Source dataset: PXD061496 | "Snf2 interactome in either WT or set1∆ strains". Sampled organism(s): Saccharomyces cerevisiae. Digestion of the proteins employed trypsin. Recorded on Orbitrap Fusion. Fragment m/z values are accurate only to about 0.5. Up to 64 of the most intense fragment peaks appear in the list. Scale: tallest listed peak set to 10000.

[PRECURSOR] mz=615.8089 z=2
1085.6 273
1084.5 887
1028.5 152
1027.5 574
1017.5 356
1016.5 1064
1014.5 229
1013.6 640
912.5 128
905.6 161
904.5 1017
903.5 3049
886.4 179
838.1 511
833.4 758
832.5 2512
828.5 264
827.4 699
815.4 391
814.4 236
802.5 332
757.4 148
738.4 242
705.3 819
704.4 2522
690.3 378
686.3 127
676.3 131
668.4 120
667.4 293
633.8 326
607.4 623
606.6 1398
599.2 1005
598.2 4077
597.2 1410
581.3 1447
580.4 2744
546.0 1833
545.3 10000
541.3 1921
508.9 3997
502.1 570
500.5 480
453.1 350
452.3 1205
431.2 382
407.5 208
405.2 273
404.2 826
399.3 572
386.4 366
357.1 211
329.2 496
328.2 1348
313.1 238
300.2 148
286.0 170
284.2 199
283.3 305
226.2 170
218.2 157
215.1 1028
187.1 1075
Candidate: DVLAQYHE[Carbamidomethyl]AK (confidence 85%)
Modifications: carbamidomethylation on E8
Calculated monoisotopic mass: 1229.6041 Da
Share of listed intensity explained: 50%
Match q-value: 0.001
Source protein: Transcription regulatory protein SNF6 (SNF6, P18888)
Species: Saccharomyces cerevisiae
Measured neutral mass: 1229.603 Da
Order taken from the database: D1-V2
Ions assigned: 187.1 a2, 215.1 b2, 218.2 y2, 300.2 a3, 328.2 b3, 399.3 b4, 404.2 y3, 405.2 y3 iso1, 452.3 y7^2, 508.9 y8^2, 541.3 y4, 606.6 parent-18^2, 686.3 y5-18, 690.3 b6, 704.4 y5, 705.3 y5 iso1, 814.4 y6-18, 815.4 y6-17, 827.4 b7, 828.5 b7 iso1, 832.5 y6, 833.4 y6 iso1, 903.5 y7, 904.5 y7 iso1, 1013.6 b8, 1014.5 b8 iso1, 1016.5 y8, 1017.5 y8 iso1, 1084.5 b9, 1085.6 b9 iso1